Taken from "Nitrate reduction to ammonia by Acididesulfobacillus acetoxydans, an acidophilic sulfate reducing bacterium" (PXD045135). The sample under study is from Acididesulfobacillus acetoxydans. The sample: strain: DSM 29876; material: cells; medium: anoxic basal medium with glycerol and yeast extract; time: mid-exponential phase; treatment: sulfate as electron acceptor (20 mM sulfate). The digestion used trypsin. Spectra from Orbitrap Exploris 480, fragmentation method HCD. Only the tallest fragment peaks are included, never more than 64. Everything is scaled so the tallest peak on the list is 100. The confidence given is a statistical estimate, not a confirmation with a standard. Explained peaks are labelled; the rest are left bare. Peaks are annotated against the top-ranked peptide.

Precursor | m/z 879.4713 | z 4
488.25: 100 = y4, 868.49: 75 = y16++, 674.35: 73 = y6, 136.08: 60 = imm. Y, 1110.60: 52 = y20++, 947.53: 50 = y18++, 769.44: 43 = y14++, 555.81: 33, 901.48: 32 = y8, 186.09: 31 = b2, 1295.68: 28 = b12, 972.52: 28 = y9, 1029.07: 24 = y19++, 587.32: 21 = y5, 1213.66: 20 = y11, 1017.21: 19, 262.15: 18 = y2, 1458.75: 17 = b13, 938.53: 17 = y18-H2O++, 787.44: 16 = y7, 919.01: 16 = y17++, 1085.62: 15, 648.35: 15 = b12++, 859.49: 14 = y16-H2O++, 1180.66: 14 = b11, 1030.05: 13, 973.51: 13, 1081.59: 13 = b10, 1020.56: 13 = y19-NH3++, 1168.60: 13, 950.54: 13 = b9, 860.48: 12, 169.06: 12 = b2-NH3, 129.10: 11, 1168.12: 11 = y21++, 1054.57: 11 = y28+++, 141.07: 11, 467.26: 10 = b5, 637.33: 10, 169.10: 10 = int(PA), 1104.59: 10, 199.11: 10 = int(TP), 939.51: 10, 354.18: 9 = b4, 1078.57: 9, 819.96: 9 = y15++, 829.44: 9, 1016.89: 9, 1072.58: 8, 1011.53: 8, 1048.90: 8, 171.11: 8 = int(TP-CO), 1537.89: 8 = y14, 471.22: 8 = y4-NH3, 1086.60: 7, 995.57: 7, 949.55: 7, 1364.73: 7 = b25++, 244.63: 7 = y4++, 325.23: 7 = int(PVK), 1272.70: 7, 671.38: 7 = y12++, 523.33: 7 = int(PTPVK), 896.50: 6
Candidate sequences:
1. ANPALLDRVMVDYYGTPTPVKQLANLSVPESR (prob. 99%)
Precursor error: +7.7 ppm
Matched intensity: 79%
Cleavages seen: 22 of 31
Source protein: Ribosome-recycling factor (frr, A0A8S0WHA8)
Residues: 32-63
Species: Acididesulfobacillus acetoxydans
Observed mass: 3513.856 Da
Order not fixed by the main ion series: A1-N2, P3-A4, L6-V9, P19-V20, Q22-L23, P29-E30, S31-R32